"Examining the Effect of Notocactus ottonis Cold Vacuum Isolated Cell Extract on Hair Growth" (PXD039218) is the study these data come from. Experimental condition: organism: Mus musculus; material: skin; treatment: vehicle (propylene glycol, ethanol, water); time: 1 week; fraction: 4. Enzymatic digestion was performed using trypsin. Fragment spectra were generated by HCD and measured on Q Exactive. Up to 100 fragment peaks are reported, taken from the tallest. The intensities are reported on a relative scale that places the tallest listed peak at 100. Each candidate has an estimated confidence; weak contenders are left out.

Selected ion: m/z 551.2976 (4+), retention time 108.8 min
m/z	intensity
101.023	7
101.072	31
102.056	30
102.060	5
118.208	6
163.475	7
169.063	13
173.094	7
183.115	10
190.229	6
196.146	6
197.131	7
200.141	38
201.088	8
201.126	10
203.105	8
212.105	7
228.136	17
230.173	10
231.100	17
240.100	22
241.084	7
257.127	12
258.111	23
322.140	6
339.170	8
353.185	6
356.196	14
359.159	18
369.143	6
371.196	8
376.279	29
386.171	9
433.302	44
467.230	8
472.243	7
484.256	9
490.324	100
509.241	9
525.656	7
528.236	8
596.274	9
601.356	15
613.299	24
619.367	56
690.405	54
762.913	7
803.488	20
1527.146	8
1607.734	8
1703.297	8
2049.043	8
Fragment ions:
  376.279 y1
  433.302 y2
  490.324 y3
  619.367 y4
  690.405 y5
  803.488 y6
  228.136 b2
  356.196 b3
  484.256 b4
  613.299 b5
  601.356 y4-H2O
  339.170 b3-NH3
  467.230 b4-NH3
  596.274 b5-NH3
  200.141 a2
  173.094 internal-AE-CO
  183.115 internal-IS-H2O
  201.088 internal-AE
  201.126 internal-IS
  203.105 internal-TE-CO
  231.100 internal-TE
  240.100 internal-QE-H2O
  257.127 internal-QQ
  258.111 internal-QE
  353.185 internal-QEI-H2O
  359.159 internal-TEQ
  371.196 internal-QEI
  386.171 internal-QQE
  472.243 internal-LTEQ
  101.072 Q immonium
  102.056 E immonium
  230.173 whole tag
Top candidate: NLQQEISDLTEQIAEGGK(tmt) (99%)
Mods: a TMT 6/10/11-plex tag on K18; Chemical formula: C90[13C]4H157N24[15N]O35; Matched intensity: 82%; Bonds covered: 10 of 17; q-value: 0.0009; Precursor neutral mass: 2201.161 Da; Order not shown by the fragments: N1-L2, I6-Q12